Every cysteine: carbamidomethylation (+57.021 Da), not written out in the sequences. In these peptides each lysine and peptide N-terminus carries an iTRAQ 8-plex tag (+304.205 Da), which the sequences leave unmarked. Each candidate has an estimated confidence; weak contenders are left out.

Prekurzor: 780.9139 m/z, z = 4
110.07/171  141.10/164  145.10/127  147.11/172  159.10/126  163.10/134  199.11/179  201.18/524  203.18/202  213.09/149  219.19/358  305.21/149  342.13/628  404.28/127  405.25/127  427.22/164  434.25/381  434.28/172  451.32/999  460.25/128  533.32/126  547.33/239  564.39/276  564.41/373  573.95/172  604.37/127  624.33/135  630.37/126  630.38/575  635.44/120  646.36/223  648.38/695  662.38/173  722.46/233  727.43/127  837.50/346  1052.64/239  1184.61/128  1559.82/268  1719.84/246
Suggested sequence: VEEVGDHNVHNNAFFAEETLLK (prob. 0.90)
Elemental formula: C125[13C]14H214N36[15N]2O43; Bonds covered: 6 of 21; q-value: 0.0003; Taxon: Arachis hypogaea; Order not shown by the fragments: E3-N8, V9-A13, F14-L20
Peaks accounted for: 451.32 (y1), 564.41 (y2), 646.36 (y14^3), 404.28 (b1), 533.32 (b2), 1719.84 (b13), 573.95 (b13^3), 110.07 (immonium H), 305.21 (cleaved tag)

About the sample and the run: organism=Arachis hypogaea. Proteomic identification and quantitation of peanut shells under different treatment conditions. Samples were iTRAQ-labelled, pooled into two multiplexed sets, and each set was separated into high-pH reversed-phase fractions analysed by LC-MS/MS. Sample conditions: run type: fraction series; material: shell; extract: high-pH reversed-phase peptide fraction; itraq channels: mixed treatment conditions. Protease: trypsin. The instrument was TripleTOF 5600.